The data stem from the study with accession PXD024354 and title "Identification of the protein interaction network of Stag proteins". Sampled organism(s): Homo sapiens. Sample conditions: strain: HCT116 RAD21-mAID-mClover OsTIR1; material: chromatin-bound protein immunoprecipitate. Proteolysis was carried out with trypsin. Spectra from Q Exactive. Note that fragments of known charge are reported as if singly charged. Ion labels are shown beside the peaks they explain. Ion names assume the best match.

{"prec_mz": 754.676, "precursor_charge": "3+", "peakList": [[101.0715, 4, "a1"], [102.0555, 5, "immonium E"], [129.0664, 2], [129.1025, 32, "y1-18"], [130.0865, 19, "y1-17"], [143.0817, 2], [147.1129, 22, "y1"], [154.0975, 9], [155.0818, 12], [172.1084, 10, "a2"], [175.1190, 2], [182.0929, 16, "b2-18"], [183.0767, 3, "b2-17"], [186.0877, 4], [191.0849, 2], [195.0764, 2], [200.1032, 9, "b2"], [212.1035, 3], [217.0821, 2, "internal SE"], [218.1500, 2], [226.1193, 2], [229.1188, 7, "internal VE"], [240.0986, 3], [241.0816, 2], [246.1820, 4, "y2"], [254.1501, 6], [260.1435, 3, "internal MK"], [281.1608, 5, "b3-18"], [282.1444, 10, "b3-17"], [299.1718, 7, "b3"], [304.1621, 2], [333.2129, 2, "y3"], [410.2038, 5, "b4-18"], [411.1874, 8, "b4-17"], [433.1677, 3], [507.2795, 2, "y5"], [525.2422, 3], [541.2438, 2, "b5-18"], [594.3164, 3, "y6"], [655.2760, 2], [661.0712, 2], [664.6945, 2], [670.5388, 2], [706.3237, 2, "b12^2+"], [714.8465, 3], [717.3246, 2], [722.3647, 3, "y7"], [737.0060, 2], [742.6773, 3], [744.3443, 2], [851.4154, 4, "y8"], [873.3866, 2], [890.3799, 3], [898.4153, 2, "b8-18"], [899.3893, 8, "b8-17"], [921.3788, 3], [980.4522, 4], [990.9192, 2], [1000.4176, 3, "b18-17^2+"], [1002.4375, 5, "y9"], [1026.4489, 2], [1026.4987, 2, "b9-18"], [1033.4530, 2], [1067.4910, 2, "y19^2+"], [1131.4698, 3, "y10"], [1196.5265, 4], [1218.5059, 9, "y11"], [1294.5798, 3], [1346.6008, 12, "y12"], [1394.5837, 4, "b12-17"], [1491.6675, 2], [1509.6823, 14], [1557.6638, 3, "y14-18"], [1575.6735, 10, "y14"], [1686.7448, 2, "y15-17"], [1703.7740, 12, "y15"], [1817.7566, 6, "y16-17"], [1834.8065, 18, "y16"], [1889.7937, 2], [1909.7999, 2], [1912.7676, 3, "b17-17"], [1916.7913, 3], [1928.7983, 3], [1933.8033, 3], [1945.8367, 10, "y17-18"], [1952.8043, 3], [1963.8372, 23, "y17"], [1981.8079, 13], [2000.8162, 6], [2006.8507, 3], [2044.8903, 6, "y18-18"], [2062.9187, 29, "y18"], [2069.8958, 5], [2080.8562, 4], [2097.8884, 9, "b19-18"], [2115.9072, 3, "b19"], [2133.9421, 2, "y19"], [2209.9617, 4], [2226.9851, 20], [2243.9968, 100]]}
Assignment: QAVEMKNDKSEEEQSSSSVK with a sodium ion in place of a proton (+21.982 Da); the site is not settled (confidence 90%)
Species: Homo sapiens
Measured neutral mass: 2261.006 Da